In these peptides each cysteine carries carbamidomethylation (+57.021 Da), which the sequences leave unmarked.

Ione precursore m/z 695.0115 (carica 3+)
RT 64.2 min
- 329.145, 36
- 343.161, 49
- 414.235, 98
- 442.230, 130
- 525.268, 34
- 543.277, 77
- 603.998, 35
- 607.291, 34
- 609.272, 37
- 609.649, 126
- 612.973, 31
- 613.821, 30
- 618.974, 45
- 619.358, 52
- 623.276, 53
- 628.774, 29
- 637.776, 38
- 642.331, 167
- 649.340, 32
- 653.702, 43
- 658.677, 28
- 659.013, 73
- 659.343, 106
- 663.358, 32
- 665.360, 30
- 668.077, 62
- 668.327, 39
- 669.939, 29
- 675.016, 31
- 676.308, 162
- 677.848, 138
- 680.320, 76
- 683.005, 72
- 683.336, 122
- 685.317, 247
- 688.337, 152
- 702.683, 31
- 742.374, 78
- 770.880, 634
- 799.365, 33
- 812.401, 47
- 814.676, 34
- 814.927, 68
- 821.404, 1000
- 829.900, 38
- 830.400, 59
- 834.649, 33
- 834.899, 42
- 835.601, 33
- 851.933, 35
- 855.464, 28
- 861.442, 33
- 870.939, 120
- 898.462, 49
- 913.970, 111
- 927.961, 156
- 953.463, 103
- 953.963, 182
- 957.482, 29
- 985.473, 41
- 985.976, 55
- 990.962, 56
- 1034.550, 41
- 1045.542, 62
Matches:
  LDNVTGEAGTNIGGMLEHVR: 99%
Mods: none | Molecular formula: C86H143N27O31S | Explained intensity: 51% | Bond coverage: 10 of 19 | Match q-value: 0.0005 | Neutral mass: 2082.013 Da
Peak annotations:
y16++	821.404
y15++	770.880
y12++	642.331
y18++	927.961
y13++	677.848
b4	442.230
y17++	870.939
a4	414.235
y14++	742.374
b5	543.277
y19++ iso1	985.976
y8	898.462
b3	343.161
y16-H2O++	812.401
y18+++	618.974
y19++	985.473
int DNV	329.145
b5-H2O	525.268
y11++	613.821

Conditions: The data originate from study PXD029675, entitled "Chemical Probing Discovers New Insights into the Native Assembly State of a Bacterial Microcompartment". The sample comes from Salmonella enterica subsp. enterica serovar Typhimurium str. LT2. Conditions of this sample: strain: LT2; treatment: DSSO cross-linker. Cleaved with trypsin. Acquisition details: instrument Orbitrap Fusion Lumos, fragmentation CID.